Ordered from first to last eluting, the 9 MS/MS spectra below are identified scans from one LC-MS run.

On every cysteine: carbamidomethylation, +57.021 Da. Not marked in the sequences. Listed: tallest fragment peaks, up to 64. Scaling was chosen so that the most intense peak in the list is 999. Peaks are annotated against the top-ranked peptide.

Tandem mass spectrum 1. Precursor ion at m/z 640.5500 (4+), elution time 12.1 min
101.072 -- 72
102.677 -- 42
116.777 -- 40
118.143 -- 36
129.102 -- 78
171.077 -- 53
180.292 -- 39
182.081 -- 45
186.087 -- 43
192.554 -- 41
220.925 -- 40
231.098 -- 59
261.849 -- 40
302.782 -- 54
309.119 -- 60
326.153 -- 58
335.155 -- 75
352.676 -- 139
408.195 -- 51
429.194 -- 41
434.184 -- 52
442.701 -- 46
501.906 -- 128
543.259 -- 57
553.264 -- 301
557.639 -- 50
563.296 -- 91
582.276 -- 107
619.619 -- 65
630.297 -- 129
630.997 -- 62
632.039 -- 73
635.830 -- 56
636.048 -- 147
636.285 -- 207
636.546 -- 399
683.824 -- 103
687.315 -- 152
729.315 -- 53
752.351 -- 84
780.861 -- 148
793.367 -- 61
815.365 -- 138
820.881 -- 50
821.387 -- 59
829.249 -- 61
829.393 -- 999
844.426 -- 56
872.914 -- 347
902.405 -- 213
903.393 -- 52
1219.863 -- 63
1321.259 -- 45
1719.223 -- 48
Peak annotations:
ion	m/z
y1 +Y	182.081
y13²⁺	683.824
y14²⁺ +H	752.351
y14³⁺	501.906
y15²⁺ +G	780.861
y16²⁺ +P	829.393
y16³⁺	553.264
y17²⁺ +S	872.914
y17³⁺	582.276
b6	543.259
b7 +S	630.297
b8 +G	687.315
b9 +Q	815.365
b9²⁺	408.195
b10 +S	902.405
b25³⁺	793.367
y16-NH3²⁺	820.881
b8-H2O²⁺	335.155
b10-H2O²⁺	442.701
b20-NH3²⁺	903.393
precursor-H2O⁴⁺	636.048
precursor-NH3⁴⁺	636.285
int QG	186.087
Q immonium	101.072
y16-NH3²⁺ isotope	821.387
Possible identities: {"GRQGSGSGQSPGHGQRGSGSRQSPSY": "90%"}

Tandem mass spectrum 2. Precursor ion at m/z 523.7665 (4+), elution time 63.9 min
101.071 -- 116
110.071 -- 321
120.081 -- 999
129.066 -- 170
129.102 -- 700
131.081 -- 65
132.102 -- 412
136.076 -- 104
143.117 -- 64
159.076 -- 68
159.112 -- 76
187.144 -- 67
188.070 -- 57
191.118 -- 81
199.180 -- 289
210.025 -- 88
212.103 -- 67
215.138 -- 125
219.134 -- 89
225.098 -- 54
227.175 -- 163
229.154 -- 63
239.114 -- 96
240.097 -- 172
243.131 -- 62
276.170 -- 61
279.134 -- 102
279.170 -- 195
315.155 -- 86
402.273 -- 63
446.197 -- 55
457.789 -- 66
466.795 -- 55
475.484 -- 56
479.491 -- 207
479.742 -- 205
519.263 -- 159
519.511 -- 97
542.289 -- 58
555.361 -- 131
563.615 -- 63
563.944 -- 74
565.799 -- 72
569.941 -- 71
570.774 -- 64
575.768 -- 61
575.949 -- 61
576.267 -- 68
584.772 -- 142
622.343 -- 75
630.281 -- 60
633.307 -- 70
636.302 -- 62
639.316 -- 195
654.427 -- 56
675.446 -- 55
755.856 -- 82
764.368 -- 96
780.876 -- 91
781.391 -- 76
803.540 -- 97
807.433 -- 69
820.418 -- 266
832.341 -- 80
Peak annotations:
ion	m/z
y1 +L	132.102
y2 +F	279.170
y7	807.433
y10²⁺ +SHV	565.799
y11²⁺ +L	622.343
y14²⁺ +DSD	780.876
b13²⁺	764.368
b2-H2O	239.114
b2-NH3	240.097
b5-NH3	630.281
b5-H2O²⁺	315.155
b7-NH3	832.341
b10-H2O²⁺	584.772
b13-NH3²⁺	755.856
a1	101.071
precursor-H2O⁴⁺	519.263
precursor-NH3⁴⁺	519.511
int SA-CO	131.081
int SA	159.076
int SH	225.098
int FK	276.170
H immonium	110.071
F immonium	120.081
Possible identities: {"QQFKDSDLSHVQNKSAFL": "90%"}

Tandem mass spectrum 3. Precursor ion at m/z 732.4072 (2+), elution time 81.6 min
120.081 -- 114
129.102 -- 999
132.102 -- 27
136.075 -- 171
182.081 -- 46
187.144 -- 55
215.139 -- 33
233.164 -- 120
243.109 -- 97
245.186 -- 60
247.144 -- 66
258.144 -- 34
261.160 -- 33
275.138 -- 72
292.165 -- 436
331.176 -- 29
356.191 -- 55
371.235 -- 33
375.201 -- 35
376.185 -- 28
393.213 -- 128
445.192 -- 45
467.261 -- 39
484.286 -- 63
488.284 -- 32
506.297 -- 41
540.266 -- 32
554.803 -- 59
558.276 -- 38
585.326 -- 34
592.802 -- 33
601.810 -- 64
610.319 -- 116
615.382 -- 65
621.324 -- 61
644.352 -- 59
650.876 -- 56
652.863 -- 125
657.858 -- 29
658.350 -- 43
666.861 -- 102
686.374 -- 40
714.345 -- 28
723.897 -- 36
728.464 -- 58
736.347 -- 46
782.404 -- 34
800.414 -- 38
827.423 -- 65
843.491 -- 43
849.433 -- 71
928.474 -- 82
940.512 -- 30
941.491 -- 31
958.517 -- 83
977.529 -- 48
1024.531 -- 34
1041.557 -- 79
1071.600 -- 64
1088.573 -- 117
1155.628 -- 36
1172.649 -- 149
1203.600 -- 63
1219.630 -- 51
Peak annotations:
ion	m/z
y1 +L	132.102
y2 +I	245.186
y5 +KNQ	615.382
y6 +L	728.464
y7 +D	843.491
y8 +D	958.517
y9 +I	1071.600
y10 +T	1172.649
y11²⁺ +K	650.876
b2 +YK	292.165
b3 +T	393.213
b4 +I	506.297
b5 +D	621.324
b6 +D	736.347
b7 +L	849.433
b8 +K	977.529
b10 +NQ	1219.630
b10²⁺	610.319
b11²⁺ +I	666.861
y8-H2O	940.512
y8-NH3	941.491
y10-NH3	1155.628
b2-NH3	275.138
b3-H2O	375.201
b3-NH3	376.185
b4-H2O	488.284
b10-NH3²⁺	601.810
b11-H2O²⁺	657.858
b11-NH3²⁺	658.350
precursor-NH3²⁺	723.897
int TI-CO	187.144
int TI	215.139
int NQ	243.109
int NQI	356.191
int TIDD	445.192
int LKNQ	484.286
Y immonium	136.075
Possible identities: {"YKTIDDLKNQIL": "99%"}

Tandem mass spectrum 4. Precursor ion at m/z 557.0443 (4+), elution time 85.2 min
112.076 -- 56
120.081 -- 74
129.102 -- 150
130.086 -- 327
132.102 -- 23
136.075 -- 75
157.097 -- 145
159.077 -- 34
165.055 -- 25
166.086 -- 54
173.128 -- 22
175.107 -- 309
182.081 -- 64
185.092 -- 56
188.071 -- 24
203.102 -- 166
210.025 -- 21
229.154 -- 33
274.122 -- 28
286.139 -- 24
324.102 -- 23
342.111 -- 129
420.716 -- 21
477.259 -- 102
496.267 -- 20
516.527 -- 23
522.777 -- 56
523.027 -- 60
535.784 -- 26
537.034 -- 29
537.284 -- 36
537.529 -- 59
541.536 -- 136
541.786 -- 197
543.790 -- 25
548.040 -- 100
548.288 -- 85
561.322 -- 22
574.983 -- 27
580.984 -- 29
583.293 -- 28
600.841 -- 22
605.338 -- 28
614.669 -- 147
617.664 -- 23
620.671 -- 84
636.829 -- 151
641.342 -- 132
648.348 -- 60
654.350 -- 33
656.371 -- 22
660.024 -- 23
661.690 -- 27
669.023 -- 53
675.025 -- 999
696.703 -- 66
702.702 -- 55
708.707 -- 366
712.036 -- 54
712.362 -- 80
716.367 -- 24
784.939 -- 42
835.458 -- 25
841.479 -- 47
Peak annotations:
ion	m/z
y1 +Y	182.081
y2 +C	342.111
y4 +KL	583.293
y6²⁺ +KE	420.716
y7²⁺ +I	477.259
y14³⁺	617.664
y15³⁺ +A	641.342
y16³⁺ +T	675.025
y17³⁺ +T	708.707
b2 +TT	203.102
b11²⁺	636.829
y2-H2O	324.102
b2-H2O	185.092
b3-H2O	286.139
a2	175.107
int LC	274.122
Y immonium	136.075
Possible identities: {"TTTAEREIVRDIKEKLCY": "99%"}

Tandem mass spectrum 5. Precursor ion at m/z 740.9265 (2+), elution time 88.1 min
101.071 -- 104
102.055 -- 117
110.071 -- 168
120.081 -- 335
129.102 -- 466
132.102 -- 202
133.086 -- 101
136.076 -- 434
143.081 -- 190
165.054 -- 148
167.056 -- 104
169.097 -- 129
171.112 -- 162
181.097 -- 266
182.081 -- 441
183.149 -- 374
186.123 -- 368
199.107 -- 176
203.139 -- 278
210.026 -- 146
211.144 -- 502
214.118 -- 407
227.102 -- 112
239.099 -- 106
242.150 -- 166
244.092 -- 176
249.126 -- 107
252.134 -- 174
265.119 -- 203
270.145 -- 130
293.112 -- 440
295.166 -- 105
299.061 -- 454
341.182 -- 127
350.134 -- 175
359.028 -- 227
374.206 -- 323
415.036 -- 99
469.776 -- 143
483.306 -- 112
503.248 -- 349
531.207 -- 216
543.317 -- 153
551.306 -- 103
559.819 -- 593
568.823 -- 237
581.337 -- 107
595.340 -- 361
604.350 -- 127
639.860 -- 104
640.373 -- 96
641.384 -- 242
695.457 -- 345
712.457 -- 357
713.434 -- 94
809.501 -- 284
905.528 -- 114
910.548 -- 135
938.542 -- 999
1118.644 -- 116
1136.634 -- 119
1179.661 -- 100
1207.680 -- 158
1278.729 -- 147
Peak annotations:
ion	m/z
y1 +L	132.102
y2 +A	203.139
y6	543.317
b2 +NV	214.118
b4 +LR	483.306
b6 +VI	695.457
b7 +N	809.501
b8 +E	938.542
b8²⁺	469.776
b10 +PT	1136.634
b10²⁺	568.823
b11 +A	1207.680
b11²⁺	604.350
b12 +A	1278.729
b12²⁺	639.860
b10-H2O	1118.644
b10-H2O²⁺	559.819
b11-H2O²⁺	595.340
a2	186.123
a8	910.548
int PTA-H2O	252.134
int PTA	270.145
int PTAA	341.182
E immonium	102.055
Possible identities: {"NVLRVINEPTAAAL": "99%"}

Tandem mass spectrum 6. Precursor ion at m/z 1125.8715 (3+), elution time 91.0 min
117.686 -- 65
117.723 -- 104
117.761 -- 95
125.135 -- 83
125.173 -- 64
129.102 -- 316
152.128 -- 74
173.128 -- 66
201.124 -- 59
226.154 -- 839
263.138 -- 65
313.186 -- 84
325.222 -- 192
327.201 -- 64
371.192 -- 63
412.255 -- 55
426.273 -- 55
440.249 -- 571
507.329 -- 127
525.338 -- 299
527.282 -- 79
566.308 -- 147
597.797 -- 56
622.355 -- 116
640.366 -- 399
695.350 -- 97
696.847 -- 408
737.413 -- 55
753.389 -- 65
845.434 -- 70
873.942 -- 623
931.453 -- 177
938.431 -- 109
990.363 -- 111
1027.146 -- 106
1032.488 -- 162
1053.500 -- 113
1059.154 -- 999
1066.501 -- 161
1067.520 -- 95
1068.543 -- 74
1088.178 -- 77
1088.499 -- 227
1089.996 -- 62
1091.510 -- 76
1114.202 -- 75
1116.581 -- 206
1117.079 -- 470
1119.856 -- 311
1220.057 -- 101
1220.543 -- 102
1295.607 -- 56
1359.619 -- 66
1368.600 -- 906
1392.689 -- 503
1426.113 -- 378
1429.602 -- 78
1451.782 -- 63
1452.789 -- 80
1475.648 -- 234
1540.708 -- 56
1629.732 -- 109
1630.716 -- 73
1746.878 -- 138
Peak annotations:
ion	m/z
y2 +PF	263.138
y4 +FR	566.308
y5 +E	695.350
y7 +NE	938.431
y8 +Q	1066.501
y9²⁺ +K	597.797
y11 +PT	1392.689
y11²⁺	696.847
y12²⁺ +L	753.389
y14²⁺ +PS	845.434
y15 +G	1746.878
y15²⁺	873.942
y16²⁺ +D	931.453
y18²⁺ +SD	1032.488
y19²⁺ +D	1089.996
y21²⁺ +ME	1220.057
y25²⁺	1426.113
y26²⁺ +V	1475.648
y29³⁺ +SPK	1088.178
b2 +LS	201.124
b4 +PK	426.273
b5 +V	525.338
b6 +D	640.366
b7 +P	737.413
b15	1629.732
b21²⁺	1091.510
y24-H2O²⁺	1359.619
b5-H2O	507.329
b6-H2O	622.355
b12-NH3	1295.607
a2	173.128
precursor-H2O³⁺	1119.856
int PK	226.154
int SPK	313.186
int PKV	325.222
int PTK	327.201
int SPKV	412.255
int PKVD	440.249
Possible identities: {"LSPKVDPSLMEDSDDGPSLPTKQNEEFRPF": "99%"}

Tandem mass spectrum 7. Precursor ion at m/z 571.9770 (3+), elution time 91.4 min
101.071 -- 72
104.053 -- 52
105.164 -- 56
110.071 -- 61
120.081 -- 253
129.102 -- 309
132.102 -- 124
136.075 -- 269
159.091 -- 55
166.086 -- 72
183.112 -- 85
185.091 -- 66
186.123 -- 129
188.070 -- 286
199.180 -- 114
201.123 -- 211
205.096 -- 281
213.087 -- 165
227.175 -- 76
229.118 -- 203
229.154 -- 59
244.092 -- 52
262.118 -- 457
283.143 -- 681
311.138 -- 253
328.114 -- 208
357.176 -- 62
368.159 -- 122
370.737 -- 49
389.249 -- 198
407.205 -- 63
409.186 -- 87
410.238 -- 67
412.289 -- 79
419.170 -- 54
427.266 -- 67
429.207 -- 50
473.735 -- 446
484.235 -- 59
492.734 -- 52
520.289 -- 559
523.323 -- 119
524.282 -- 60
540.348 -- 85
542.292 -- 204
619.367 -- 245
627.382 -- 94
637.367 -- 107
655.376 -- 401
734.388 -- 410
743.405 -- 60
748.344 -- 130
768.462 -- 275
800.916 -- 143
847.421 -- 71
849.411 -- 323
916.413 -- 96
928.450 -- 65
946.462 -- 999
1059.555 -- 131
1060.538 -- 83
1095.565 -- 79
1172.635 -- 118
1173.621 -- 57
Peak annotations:
ion	m/z
y1 +L	132.102
y3 +TR	389.249
y4 +M	520.289
y6 +DV	734.388
y7 +D	849.411
y8 +P	946.462
y8²⁺	473.735
y9 +I	1059.555
y10 +L	1172.635
y13²⁺ +QGK	743.405
y14²⁺ +D	800.916
b2 +ID	229.118
b3 +Q	357.176
b5 +GK	542.292
b6 +L	655.376
b7 +I	768.462
b10 +PDD	1095.565
y3-H2O²⁺	186.123
y8-H2O	928.450
b5-H2O	524.282
b6-H2O	637.367
a2	201.123
a6	627.382
int PD-CO	185.091
int LI-CO	199.180
int PD	213.087
int LI	227.175
int DQ	244.092
int PDD	328.114
int GKLI	412.289
int QGKL	427.266
int DQGK	429.207
Q immonium	101.071
M immonium	104.053
Possible identities: {"IDQGKLIPDDVMTRL": "99%"}

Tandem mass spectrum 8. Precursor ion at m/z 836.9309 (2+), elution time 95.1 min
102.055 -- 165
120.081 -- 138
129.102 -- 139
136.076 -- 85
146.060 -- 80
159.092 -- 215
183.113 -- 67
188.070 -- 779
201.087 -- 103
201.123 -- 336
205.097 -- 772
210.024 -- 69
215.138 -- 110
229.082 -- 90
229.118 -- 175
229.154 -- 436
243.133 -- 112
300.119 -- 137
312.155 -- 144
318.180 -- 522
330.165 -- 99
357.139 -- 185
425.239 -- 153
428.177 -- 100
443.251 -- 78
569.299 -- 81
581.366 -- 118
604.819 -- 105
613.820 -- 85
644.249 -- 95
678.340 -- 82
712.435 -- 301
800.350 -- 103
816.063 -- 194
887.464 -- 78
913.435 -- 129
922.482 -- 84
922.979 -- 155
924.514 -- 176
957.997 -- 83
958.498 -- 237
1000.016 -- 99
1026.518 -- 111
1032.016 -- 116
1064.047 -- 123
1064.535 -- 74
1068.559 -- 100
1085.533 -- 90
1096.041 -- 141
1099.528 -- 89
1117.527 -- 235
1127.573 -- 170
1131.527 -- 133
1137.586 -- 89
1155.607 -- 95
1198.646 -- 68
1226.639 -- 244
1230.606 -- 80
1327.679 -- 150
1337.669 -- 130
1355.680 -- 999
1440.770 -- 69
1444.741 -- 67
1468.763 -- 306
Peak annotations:
ion	m/z
y1 +W	205.097
y2 +L	318.180
y10	1117.527
y11 +L	1230.606
y13 +TL	1444.741
b2 +EV	229.118
b3 +T	330.165
b4 +L	443.251
b6 +LR	712.435
b8 +PD	924.514
b10 +GS	1068.559
b11 +S	1155.607
b12 +A	1226.639
b12²⁺	613.820
b13 +E	1355.680
b13²⁺	678.340
b14 +L	1468.763
b3-H2O	312.155
b4-H2O	425.239
b11-H2O	1137.586
b11-H2O²⁺	569.299
b12-H2O²⁺	604.819
b13-H2O	1337.669
a1	102.055
a2	201.123
a12	1198.646
a13	1327.679
a14	1440.770
int AE	201.087
int TL	215.138
int EL	243.133
int PDGS	357.139
W immonium	159.092
Possible identities: {"EVTLLRPDGSSAELW": "99%"}

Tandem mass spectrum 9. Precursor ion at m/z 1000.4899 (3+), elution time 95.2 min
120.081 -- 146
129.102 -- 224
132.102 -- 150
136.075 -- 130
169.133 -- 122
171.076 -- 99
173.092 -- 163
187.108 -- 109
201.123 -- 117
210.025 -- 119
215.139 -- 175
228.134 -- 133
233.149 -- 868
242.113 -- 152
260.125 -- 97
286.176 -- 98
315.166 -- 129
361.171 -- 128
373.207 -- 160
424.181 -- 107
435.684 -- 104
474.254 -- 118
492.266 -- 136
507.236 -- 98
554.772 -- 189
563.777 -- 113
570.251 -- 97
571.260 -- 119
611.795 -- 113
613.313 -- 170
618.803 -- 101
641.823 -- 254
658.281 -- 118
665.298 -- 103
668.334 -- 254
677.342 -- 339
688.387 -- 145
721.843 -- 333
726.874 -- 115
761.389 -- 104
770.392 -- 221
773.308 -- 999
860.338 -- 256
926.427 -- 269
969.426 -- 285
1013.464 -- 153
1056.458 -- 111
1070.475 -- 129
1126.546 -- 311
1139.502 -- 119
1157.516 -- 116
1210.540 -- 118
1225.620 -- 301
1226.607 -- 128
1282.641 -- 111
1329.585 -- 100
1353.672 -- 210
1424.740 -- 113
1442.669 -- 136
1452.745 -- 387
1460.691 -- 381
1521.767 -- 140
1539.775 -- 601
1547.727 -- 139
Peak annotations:
ion	m/z
y1 +L	132.102
y2 +T	233.149
y5 +TSA	492.266
y7 +PV	688.387
y15	1460.691
y16 +S	1547.727
b9	926.427
b10 +S	1013.464
b10²⁺	507.236
b11 +I	1126.546
b11²⁺	563.777
b12 +V	1225.620
b12²⁺	613.313
b13 +G	1282.641
b13²⁺	641.823
b14 +A	1353.672
b14²⁺	677.342
b15 +V	1452.745
b15²⁺	726.874
b16 +S	1539.775
b16²⁺	770.392
y2-H2O	215.139
y3-H2O	286.176
y4-H2O	373.207
y5-H2O	474.254
y15-H2O	1442.669
b6-H2O	665.298
b11-H2O²⁺	554.772
b14-H2O²⁺	668.334
b16-H2O	1521.767
b16-H2O²⁺	761.389
a15	1424.740
int AT	173.092
int SV	187.108
int SI	201.123
int VGA	228.134
int TSA-H2O	242.113
int TSA	260.125
int GAVS	315.166
int TSAT	361.171
int PPGGD	424.181
F immonium	120.081
Possible identities: {"GNPEREGSVSIVGAVSPPGGDFSDPVTSATL": "90%"}

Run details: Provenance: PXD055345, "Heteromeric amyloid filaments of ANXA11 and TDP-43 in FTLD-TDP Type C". The analysed material came from Homo sapiens. The sample: material: prefrontal cortex, sarkosyl-insoluble filament extract; clinical group: FTLD-TDP type C; extract: sarkosyl-insoluble, chymotrypsin digest; fraction: 4. Peptides were generated by digestion with chymotrypsin. Spectra were acquired by HCD fragmentation; the instrument was Q Exactive Plus.